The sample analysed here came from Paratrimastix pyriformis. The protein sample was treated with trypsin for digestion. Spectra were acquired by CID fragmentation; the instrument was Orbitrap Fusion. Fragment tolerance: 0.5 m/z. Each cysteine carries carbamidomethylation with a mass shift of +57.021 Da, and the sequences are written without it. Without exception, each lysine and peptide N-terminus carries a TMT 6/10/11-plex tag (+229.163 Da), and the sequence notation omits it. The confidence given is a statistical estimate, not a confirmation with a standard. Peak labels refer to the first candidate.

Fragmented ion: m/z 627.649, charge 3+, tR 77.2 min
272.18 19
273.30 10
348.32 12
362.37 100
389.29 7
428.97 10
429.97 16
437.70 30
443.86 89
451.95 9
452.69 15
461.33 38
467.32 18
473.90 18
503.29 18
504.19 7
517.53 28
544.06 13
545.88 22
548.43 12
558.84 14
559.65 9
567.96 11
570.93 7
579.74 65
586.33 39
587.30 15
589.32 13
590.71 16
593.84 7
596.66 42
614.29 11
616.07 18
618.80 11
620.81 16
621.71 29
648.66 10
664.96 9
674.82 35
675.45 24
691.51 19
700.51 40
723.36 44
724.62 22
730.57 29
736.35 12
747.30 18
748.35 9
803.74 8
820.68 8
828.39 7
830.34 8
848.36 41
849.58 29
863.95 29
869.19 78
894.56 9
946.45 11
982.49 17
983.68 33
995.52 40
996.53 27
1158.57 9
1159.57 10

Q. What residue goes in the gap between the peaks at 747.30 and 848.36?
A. The gap amounts to 101.06; the matching residue is threonine (T) at residue mass 101.05.

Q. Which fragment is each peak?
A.
y_3	389.29
y_4	503.29
y_6	747.30
y_7	848.36
y_8	995.52
y_9	1158.57
y_9(2+)	579.74
y_10(2+)	648.66
b_3	586.33
b_4	723.36
b_4(2+)	362.37
b_5(2+)	443.86
b_6(2+)	517.53
b_7(2+)	567.96
b_11(2+)	803.74
y_5-H2O	614.29
y_7-H2O	830.34
y_9-H2O(2+)	570.93
b_7-H2O(2+)	558.84
prec-H2O(3+)	621.71
y_4 M+1	504.19
b_3 M+1	587.30
y_6 M+1	748.35
y_8 M+1	996.53

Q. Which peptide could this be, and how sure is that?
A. QVEHYFTDENLTR
Conf.: very strong, 99%

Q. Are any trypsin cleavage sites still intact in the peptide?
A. The peptide contains none.

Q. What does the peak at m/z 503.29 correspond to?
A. The peak at m/z 503.29 comes from y_4, that is, the last 4 residues (NLTR), charge 1+.